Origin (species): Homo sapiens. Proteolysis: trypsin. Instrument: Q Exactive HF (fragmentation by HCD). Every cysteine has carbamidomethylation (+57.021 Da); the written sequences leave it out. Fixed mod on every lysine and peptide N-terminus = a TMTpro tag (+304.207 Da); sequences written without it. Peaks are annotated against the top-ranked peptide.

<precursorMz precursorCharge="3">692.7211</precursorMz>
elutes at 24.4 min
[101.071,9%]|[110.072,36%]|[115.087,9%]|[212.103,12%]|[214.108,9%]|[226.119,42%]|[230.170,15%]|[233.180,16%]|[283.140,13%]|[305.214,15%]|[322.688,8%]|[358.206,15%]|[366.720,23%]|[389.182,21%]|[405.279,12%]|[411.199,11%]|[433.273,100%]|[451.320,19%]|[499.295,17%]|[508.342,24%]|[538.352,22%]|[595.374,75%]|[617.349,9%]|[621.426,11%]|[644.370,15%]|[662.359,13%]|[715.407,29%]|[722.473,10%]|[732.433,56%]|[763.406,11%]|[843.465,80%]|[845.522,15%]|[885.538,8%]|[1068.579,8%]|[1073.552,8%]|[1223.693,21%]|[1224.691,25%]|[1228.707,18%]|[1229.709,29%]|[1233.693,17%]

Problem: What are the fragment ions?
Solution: [(451.32, "y1 +K"), (538.35, "y2 +S"), (595.37, "y3 +G"), (732.43, "y4 +H"), (366.72, "y4^2"), (845.52, "y5 +L"), (1233.69, "y8 +PQY"), (617.35, "y8^2"), (433.27, "b1 +Q"), (644.37, "b3 +PN"), (715.41, "b4 +A"), (843.47, "b5 +Q"), (1068.58, "b7 +PQ"), (358.21, "y4-NH3^2"), (405.28, "a1"), (212.10, "internal PN"), (226.12, "internal QP"), (283.14, "internal PNA"), (389.18, "internal PQY"), (411.20, "internal PNAQ"), (101.07, "imm Q"), (110.07, "imm H"), (305.21, "cleaved tag")]

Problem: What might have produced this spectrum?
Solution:
#1 QPNAQPQYLHGSK: very high, 99%
Probable co-eluting peptide: GHYTIGK/2 at m/z 692.42, with b2 499.30, y2 508.34, y3 621.43, b3 662.36, y4 722.47, b4 763.41, y5 885.54